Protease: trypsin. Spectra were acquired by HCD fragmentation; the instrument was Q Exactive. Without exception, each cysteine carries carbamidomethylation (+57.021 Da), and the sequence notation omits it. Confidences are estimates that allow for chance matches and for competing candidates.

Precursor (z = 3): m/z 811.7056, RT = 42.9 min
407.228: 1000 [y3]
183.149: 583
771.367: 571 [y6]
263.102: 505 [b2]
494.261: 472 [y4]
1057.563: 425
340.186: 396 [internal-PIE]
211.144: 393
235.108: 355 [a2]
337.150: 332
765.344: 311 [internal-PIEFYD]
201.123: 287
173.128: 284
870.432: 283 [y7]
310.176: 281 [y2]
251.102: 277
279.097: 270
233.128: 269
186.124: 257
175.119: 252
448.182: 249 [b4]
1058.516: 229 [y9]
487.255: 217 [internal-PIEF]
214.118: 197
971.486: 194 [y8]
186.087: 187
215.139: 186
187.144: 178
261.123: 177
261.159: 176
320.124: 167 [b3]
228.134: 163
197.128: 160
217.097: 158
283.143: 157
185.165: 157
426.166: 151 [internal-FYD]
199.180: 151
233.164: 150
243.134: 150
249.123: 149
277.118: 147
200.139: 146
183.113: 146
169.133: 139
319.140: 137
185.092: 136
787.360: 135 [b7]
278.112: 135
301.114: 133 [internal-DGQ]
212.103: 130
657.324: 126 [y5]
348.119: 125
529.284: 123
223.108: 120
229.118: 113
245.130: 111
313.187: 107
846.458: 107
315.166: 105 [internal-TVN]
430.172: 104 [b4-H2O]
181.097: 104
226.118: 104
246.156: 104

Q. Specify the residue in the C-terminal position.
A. K, that is, lysine.

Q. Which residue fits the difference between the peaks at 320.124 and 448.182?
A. Between the peaks lies a gap of 128.058, matching glutamine (Q), for which the residue mass is 128.059.

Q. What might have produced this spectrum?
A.
1. FDGQPIEFYDYSTVNYSPYK | 99%

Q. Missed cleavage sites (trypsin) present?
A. Count: 0.

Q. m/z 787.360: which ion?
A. The ion observed at m/z 787.360 is b7. It represents the first 7 residues (FDGQPIE), charge 1+.

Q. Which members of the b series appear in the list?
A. b2, b3, b4 and b7.